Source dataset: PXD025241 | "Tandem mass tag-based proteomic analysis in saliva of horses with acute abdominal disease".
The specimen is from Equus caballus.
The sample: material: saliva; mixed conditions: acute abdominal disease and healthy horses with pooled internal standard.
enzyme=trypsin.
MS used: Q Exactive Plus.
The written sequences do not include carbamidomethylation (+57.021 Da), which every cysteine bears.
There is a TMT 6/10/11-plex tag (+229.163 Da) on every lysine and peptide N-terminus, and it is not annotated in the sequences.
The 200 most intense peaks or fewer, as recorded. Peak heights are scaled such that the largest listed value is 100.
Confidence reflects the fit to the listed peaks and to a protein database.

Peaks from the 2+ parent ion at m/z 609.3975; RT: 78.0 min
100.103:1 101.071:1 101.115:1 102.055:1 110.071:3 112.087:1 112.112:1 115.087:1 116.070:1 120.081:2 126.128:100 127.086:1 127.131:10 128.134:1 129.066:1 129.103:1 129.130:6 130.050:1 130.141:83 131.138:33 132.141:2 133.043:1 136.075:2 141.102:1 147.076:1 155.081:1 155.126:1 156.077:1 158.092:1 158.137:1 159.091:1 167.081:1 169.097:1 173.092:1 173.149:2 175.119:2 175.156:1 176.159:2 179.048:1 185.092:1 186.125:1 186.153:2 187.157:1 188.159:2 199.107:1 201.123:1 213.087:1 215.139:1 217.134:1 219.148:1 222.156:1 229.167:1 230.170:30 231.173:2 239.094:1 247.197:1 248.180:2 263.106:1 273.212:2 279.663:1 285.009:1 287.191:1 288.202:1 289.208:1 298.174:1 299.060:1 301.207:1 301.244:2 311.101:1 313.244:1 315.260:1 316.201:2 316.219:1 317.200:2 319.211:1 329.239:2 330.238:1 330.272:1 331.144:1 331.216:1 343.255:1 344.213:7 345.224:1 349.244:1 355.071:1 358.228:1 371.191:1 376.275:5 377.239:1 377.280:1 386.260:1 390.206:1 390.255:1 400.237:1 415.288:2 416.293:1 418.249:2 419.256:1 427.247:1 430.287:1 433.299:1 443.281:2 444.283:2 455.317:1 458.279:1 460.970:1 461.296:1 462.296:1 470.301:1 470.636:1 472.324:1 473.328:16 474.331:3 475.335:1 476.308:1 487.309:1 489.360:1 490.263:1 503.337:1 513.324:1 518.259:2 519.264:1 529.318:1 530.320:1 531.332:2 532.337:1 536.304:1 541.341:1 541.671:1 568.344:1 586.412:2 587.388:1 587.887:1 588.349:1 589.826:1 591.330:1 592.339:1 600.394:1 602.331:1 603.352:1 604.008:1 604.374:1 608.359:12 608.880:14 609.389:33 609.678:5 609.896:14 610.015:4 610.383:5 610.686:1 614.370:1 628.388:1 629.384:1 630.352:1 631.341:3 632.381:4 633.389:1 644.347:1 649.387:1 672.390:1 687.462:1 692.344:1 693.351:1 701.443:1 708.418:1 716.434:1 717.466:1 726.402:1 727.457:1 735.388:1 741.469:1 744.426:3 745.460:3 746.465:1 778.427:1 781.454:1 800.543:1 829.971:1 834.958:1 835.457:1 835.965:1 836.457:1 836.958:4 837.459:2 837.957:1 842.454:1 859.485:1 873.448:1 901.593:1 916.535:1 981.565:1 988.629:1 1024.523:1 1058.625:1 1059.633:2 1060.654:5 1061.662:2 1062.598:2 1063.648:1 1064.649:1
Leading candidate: STLTLPK
Estimated confidence: very strong, 99%
Also possible: none in contention
Formula: C50[13C]8H102N10[15N]2O15 | Bond coverage: 6 of 6 | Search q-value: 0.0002 | Specificity: one end was not made by the enzyme | Residues the ladder does not order: none
Interpreted peaks: 126.128 -> reporter, 130.141 -> reporter, 131.138 -> reporter, 230.170 -> cleaved tag, 473.328 -> y2, 127.131 -> reporter, 129.130 -> reporter, 376.275 -> y1, 632.381 -> b4, 474.331 -> y2 isotope, 745.460 -> b5, 317.200 -> b1, 531.332 -> b3, 231.173 -> cleaved tag isotope, 418.249 -> b2, 586.412 -> y3, 132.141 -> reporter isotope, 687.462 -> y4, 600.394 -> precursor-H2O 2+, 727.457 -> b5-H2O, 746.465 -> b5 isotope, 614.370 -> b4-H2O, 503.337 -> a3, 717.466 -> a5, 289.208 -> a1, 633.389 -> b4 isotope, 377.280 -> y1 isotope, 390.255 -> a2, 128.134 -> reporter, 901.593 -> y6, 800.543 -> y5, 532.337 -> b3 isotope, 455.317 -> y2-H2O, 475.335 -> y2 2nd isotope, 419.256 -> b2 isotope, 400.237 -> b2-H2O, 513.324 -> b3-H2O